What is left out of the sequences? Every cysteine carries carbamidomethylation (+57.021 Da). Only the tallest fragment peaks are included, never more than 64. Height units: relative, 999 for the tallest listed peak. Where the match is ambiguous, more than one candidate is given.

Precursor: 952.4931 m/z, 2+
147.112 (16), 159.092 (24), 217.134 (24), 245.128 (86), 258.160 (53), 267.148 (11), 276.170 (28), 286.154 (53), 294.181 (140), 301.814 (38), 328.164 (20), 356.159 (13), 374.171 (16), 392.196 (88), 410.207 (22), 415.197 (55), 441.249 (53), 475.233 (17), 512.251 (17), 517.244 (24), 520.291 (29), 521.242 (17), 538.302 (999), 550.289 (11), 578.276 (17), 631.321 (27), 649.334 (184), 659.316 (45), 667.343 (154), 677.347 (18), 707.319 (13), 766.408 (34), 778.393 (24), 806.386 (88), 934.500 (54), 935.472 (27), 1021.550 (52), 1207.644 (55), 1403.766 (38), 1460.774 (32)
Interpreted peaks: 147.112 is y1; 159.092 is imm(W); 766.408 is y16++; 1021.550 is y11; 1207.644 is y12; 1403.766 is y14; 1460.774 is y15
Proposed peptide: GVESAGPVWSGTATLTAATK
Chance of being right: 0.90
Next best: n/a
Modifications: none; Intensity explained: 9%; Cleavages seen: 6 of 19; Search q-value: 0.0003; From protein: Superoxide dismutase 1 copper chaperone (SMACR_02125, A0A8S8ZUX1); Residues: 205-224; Species: Sordaria macrospora; Order taken from the database: G1-S4, P7-V8, S10-T19

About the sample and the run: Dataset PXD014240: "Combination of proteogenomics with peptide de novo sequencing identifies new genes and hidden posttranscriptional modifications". The sample was prepared from Sordaria macrospora. Conditions of this sample: strain: R19027 (wild type); genotype: wild type; genome: PRJNA391581; material: mycelium; time: 7 days; medium: BMM liquid medium; method: trypsin digestion, pH 8. The digestion used trypsin.